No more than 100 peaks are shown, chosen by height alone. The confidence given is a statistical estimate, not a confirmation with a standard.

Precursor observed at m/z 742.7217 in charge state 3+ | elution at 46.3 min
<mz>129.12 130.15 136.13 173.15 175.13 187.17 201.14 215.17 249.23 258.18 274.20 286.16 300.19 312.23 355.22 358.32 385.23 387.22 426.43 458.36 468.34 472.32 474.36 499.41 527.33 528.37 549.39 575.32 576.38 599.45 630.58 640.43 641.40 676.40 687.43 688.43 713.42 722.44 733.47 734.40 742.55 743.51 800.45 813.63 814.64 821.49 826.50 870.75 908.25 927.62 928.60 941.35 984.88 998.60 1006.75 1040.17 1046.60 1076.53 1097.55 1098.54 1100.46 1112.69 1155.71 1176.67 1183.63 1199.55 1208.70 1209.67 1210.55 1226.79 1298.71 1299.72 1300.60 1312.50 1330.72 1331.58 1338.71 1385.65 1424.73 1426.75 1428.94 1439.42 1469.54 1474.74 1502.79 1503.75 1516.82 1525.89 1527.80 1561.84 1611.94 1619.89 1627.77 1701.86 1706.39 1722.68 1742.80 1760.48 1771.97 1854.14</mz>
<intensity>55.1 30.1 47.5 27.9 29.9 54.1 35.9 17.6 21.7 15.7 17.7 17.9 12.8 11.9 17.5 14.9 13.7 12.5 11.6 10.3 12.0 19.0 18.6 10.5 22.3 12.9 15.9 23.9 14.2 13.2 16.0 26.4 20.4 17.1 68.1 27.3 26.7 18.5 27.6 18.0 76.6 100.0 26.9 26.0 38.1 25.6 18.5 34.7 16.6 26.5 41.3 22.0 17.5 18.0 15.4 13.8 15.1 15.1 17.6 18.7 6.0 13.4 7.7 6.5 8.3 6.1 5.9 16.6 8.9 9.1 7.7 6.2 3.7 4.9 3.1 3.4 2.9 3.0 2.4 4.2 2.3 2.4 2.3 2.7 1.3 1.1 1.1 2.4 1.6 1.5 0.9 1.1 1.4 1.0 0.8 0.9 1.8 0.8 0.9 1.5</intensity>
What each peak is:
| m/z | ion |
|---|---|
| 129.12 | a1+ |
| 175.13 | y1+ |
| 274.20 | y2+ |
| 355.22 | b3+ |
| 385.23 | y3-H2O+ |
| 468.34 | b4+ |
| 474.36 | y4+ |
| 630.58 | y6+ |
| 640.43 | b6+ |
| 687.43 | y7+ |
| 688.43 | y7+ M+1 |
| 800.45 | y8+ |
| 826.50 | b8+ |
| 927.62 | y20-H2O++ |
| 928.60 | y9+ |
| 998.60 | b10+ |
| 1097.55 | y11-NH3+ |
| 1112.69 | b12+ |
| 1183.63 | b13+ |
| 1298.71 | b14+ |
| 1299.72 | b14+ M+1 |
| 1426.75 | b15+ |
| 1701.86 | y18+ |
ID: RVVLGDSVDGGGADQLGGVAEVR (confident, 99%)
PTMs: none
Share of listed intensity explained: 30%
Bonds covered: 15 of 22
Observed mass: 2225.143 Da

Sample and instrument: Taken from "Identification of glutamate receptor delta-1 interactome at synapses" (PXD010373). Taxon: Mus musculus. Experimental condition: strain: Swiss; material: brain synaptic membrane fraction; time: postnatal day 15; extract: immunoprecipitation, on-bead tryptic digest. The proteins were cleaved with trypsin. The measurements used Orbitrap Fusion Lumos as the mass spectrometer and HCD for fragmentation. Fragment tolerance: 0.5 m/z.